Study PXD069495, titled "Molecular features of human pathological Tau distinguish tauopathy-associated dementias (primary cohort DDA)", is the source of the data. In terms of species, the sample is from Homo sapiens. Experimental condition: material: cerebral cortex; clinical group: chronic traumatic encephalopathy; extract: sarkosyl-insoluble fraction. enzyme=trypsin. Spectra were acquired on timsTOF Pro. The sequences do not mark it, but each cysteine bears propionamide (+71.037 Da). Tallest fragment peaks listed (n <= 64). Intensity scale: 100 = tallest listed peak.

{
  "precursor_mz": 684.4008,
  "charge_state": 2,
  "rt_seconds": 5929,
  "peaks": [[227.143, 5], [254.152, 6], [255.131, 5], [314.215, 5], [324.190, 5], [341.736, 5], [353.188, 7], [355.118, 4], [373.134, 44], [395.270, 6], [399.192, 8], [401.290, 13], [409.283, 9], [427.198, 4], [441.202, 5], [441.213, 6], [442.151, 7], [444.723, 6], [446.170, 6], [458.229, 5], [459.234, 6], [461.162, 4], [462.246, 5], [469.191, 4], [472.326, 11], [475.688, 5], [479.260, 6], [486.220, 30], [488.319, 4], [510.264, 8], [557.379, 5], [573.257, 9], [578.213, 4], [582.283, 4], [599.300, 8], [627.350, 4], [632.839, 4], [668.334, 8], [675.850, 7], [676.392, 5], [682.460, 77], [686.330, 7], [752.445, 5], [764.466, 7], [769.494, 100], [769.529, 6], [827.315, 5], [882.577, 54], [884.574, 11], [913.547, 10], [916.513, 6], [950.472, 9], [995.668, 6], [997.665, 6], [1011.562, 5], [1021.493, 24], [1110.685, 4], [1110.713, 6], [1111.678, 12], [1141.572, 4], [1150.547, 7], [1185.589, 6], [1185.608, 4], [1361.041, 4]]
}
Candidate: DAADLLSPLALLR [near certain, 99%]
Molecular formula: C61H106N16O19 | Precursor mass error: +3.7 ppm | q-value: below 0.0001 | Source protein: Major facilitator superfamily domain-containing protein 10 (MFSD10, Q14728) | Location: 241-253 | Protein's organism: Homo sapiens | Stretches of unproven order: D1-A3, P8-L9, L11-R13
Assignments: 401.290 [y(3)+], 472.326 [y(4)+], 682.460 [y(6)+], 341.736 [y(6)++], 769.494 [y(7)+], 882.577 [y(8)+], 995.668 [y(9)+], 1110.685 [y(10)+], 373.134 [b(4)+], 486.220 [b(5)+], 599.300 [b(6)+], 686.330 [b(7)+], 355.118 [b(4)-H2O+], 668.334 [b(7)-H2O+]